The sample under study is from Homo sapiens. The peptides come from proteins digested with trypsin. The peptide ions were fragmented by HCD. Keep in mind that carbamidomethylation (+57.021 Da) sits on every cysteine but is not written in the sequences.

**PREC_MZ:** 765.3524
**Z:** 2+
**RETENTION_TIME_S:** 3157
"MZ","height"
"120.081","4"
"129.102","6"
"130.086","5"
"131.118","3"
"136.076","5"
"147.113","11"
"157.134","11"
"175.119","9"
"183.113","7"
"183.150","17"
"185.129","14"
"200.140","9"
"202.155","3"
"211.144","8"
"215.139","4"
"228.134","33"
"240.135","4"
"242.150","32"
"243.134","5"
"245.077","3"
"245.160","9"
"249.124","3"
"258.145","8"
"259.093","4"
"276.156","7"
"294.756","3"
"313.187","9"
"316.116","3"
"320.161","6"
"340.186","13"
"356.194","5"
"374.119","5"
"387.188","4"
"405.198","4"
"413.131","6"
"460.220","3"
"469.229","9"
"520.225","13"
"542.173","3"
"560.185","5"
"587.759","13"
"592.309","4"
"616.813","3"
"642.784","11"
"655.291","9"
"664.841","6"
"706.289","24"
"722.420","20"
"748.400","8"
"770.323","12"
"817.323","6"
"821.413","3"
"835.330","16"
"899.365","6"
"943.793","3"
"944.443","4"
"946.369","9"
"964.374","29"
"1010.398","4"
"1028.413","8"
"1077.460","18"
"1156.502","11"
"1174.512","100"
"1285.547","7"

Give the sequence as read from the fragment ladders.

Precursor neutral mass is 1528.690 Da (m/z 765.3524, charge state 2+).

Series: y; read from: C-terminus; start: water plus a proton (19.018):
y1 147.113: +128.095 = K
y2 276.156: +129.043 = E
y3 405.198: +129.042 = E
y4 520.225: +115.027 = D
y? 706.289: +186.064 = a gap consistent with W, or A + D, or E + G
y? 835.330: +129.041 = E
y? 964.374: +129.044 = E
y? 1077.460: +113.086 = L/I
y? 1174.512: +97.052 = P
Subtract the last y ion from the whole peptide (MH+): 355.19 = a gap, left open

b series read N-terminus first; origin at a proton (1.007):
b2 228.134: +227.127 = a gap consistent with A + R, or L/I + N, or Q + V
b3 356.194: +128.060 = Q

That gives [227.127]QPLEE[186.064]DEEK; these steps do not settle the rest. L = Leu or Ile.

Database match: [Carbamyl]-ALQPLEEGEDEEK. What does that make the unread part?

227.127 = [Carbamyl]-AL (calculated 227.127)
186.064 = GE (calculated 186.064)
The whole peptide comes to 1528.689 Da, against 1528.690 measured.

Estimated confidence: near certain
Marked peaks:
129.102: y1-H2O
130.086: y1-NH3
147.113: y1
183.150: PL-CO internal
200.140: a2
211.144: PL internal
215.139: LE-CO internal
228.134: b2
242.150: LQ internal
243.134: LE internal
245.077: ED internal
258.145: y2-H2O
259.093: EE internal
276.156: y2
316.116: EEG internal
340.186: PLE internal
356.194: b3
374.119: EDE internal
387.188: y3-H2O
405.198: y3
469.229: PLEE internal
520.225: y4
587.759: y10++
642.784: y11-H2O++
655.291: PLEEGE internal
706.289: y6
817.323: y7-H2O
835.330: y7
946.369: y8-H2O
964.374: y8
1077.460: y9
1156.502: y10-H2O
1174.512: y10
1285.547: y11-NH3